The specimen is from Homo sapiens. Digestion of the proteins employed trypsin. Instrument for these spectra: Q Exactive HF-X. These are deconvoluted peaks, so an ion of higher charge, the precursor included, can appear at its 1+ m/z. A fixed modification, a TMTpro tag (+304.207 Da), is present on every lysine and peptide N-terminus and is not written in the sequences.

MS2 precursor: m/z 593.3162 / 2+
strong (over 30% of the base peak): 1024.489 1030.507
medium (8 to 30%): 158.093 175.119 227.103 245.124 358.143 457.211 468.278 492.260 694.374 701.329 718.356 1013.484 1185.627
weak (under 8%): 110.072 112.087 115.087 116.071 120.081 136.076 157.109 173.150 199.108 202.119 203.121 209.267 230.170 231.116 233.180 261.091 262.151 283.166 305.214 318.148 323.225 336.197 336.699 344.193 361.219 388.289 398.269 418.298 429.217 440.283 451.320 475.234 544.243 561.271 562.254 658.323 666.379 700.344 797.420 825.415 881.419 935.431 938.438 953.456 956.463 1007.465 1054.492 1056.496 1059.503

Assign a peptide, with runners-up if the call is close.
YPEMVSR (confidence 98%)

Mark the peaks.
175.119,y1
262.151,y2
361.219,y3
492.260,y4
718.356,y6
468.278,b1
694.374,b3
825.415,b4
157.109,y1-H2O
158.093,y1-NH3
245.124,y2-NH3
344.193,y3-NH3
475.234,y4-NH3
700.344,y6-H2O
701.329,y6-NH3
440.283,a1
666.379,a3
797.420,a4
1185.627,precursor
318.148,MVS internal
358.143,PEM internal
457.211,PEMV internal
544.243,PEMVS internal
112.087,imm. R-NH3
136.076,imm. Y
305.214,tag ion